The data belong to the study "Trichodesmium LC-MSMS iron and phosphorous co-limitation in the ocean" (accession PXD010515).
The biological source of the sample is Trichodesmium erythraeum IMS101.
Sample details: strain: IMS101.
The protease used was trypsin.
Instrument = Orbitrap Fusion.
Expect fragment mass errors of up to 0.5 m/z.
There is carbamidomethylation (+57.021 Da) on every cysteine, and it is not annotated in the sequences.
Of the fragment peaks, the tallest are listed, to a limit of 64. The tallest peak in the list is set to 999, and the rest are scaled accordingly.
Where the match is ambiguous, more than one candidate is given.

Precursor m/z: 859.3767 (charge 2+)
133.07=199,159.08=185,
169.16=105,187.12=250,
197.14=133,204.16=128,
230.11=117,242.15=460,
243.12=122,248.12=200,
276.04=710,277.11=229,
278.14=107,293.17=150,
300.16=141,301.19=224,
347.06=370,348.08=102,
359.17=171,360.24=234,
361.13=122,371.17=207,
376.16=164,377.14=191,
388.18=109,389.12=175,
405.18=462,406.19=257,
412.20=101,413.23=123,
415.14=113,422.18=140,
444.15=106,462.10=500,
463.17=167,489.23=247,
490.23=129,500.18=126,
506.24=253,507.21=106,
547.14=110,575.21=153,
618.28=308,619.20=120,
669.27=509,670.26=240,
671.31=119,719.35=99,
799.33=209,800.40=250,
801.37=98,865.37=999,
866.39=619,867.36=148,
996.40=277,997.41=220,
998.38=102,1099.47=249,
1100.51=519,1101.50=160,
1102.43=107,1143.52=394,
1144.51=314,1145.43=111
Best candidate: DACDIFMPVYEETK
Confidence: 99%
Modified residues: only the fixed ones | Elemental formula: C75H112N16O26S2 | Calculated mass: 1716.7375 Da | Precursor error: +0.8 ppm | Share of listed intensity explained: 46% | Cleavages seen: 10 of 13 | Protein: Transaldolase (tal, Q118F4) | Position in protein: 88-101 | Protein's organism: Trichodesmium erythraeum | Measured neutral mass: 1716.739 Da
Fragment matches:
159.08  a2
187.12  b2
230.11  y2-H2O
248.12  y2
347.06  b3
359.17  y3-H2O
377.14  y3
444.15  b4-H2O
462.10  b4
463.17  b4 isotope
489.23  y4-NH3
506.24  y4
507.21  y4 isotope
547.14  a5
575.21  b5
669.27  y5
670.26  y5 isotope
865.37  y7
866.39  y7 isotope
996.40  y8
997.41  y8 isotope
1143.52  y9
1144.51  y9 isotope